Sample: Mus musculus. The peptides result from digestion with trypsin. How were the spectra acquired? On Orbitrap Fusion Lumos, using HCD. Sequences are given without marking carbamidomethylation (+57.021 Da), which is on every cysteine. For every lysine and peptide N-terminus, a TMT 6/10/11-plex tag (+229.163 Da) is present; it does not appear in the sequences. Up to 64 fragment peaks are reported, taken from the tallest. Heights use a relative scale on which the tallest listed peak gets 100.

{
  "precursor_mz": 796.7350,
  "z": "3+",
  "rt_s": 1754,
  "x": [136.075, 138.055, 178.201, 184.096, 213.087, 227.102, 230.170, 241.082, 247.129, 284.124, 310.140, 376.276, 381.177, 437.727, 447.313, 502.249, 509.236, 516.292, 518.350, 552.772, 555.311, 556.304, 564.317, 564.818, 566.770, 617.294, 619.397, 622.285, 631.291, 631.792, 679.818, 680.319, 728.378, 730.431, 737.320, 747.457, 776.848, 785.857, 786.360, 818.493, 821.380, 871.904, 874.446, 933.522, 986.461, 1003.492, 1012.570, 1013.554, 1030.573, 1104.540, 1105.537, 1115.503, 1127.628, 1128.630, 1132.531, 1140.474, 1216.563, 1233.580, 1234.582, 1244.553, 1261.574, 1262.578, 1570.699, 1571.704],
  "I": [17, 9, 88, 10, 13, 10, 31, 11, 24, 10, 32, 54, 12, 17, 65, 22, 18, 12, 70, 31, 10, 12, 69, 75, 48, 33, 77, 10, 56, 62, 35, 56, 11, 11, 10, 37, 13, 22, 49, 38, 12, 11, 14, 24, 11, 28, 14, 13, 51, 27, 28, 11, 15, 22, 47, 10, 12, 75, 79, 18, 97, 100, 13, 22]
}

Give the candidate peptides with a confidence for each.
RTEEEEEEPPDAQTAAK
Reliability: 0.99

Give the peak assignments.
[(1262.578, "b8 iso1"), (1261.574, "b8"), (1234.582, "a8 iso1"), (619.397, "y4"), (564.818, "y9 2+ iso1"), (1233.580, "a8"), (518.350, "y3"), (564.317, "y9 2+"), (447.313, "y2"), (631.792, "b8 2+ iso1"), (631.291, "b8 2+"), (680.319, "b9 2+ iso1"), (376.276, "y1"), (1030.573, "y8"), (566.770, "b7 2+"), (1132.531, "b7"), (818.493, "y6"), (747.457, "y5"), (679.818, "b9 2+"), (310.140, "internal PPD"), (230.170, "whole tag"), (1105.537, "a7 iso1"), (1003.492, "b6"), (1104.540, "a7"), (933.522, "y7"), (502.249, "b6 2+"), (785.857, "b11 2+"), (1571.704, "b11 iso1"), (509.236, "internal PPDAQ"), (1244.553, "b8-NH3"), (437.727, "b5 2+"), (1127.628, "y9"), (1012.570, "y8-H2O"), (874.446, "b5"), (776.848, "b11-H2O 2+"), (213.087, "internal PD"), (1570.699, "b11"), (1013.554, "y8-NH3"), (381.177, "internal PPDA"), (821.380, "b12 2+"), (728.378, "b4-NH3"), (730.431, "y5-NH3"), (1115.503, "b7-NH3"), (986.461, "b6-NH3"), (622.285, "b8-H2O 2+"), (555.311, "y9-H2O 2+"), (284.124, "internal PDA"), (227.102, "internal EP")]

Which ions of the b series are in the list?
b5, b6, b7, b8, b9, b11 and b12.

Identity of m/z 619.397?
Assignment for m/z 619.397: y4, i.e. the last 4 residues (TAAK), charge 1+.